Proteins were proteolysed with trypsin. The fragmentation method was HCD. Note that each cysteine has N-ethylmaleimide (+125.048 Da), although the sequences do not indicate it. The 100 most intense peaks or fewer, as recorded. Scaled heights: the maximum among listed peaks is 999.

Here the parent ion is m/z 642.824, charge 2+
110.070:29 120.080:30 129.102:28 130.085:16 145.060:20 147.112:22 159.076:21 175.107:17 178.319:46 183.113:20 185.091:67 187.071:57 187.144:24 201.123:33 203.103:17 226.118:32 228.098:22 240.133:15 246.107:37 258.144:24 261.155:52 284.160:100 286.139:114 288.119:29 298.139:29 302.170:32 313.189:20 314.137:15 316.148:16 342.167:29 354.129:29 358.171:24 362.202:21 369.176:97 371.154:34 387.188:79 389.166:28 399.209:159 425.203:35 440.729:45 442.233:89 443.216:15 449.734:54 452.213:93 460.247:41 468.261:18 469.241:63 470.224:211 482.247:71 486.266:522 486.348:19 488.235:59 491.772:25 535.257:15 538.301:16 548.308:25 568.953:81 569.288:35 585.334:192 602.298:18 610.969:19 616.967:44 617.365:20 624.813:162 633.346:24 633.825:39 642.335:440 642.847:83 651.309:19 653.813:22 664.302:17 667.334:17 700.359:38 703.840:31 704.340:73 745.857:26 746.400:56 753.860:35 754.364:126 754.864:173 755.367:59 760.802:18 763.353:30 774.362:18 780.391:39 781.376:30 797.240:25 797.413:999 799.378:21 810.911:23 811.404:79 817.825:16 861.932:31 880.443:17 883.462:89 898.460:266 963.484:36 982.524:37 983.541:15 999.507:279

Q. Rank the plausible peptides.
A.
* ADVTTPDVPQNK	99%

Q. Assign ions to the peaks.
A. y1 = 147.112 | y2 = 261.155 | y4 = 486.266 | y5 = 585.334 | y6 = 700.359 | y7 = 797.413 | y7 2+ = 399.209 | y8 = 898.460 | y8 2+ = 449.734 | y9 = 999.507 | b2 = 187.071 | b3 = 286.139 | b4 = 387.188 | b5 = 488.235 | b8 = 799.378 | y1-H2O = 129.102 | y1-NH3 = 130.085 | y4-NH3 = 469.241 | y6-NH3 2+ = 342.167 | y7-NH3 = 780.391 | y8-H2O = 880.443 | y8-H2O 2+ = 440.729 | b4-H2O = 369.176 | b5-H2O = 470.224 | b8-H2O = 781.376 | a2 = 159.076 | a3 = 258.144 | prec-H2O 2+ = 633.825 | internal-TT-CO = 175.107 | internal-VT-H2O = 183.113 | internal-TT-H2O = 185.091 | internal-VT = 201.123 | internal-TT = 203.103 | internal-PQ = 226.118 | internal-VTT-H2O = 284.160 | internal-DVT-H2O = 298.139 | internal-VTT = 302.170 | internal-TPD = 314.137 | internal-DVT = 316.148 | internal-PDVPQN = 651.309

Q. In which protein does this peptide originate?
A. Lysine--tRNA ligase (FGENESH: predicted gene_2.35, A0A0K3C937, Rhodotorula toruloides), residues 42 to 53; it is shared, with other genes numbering 2.

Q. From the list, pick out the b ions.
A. b2, b3, b4, b5 and b8.

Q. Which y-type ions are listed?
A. y1, y2, y4, y5, y6, y7, y8 and y9.

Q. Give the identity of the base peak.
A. The identity of the m/z 797.413 peak is y7: the last 7 residues (PDVPQNK), charge 1+.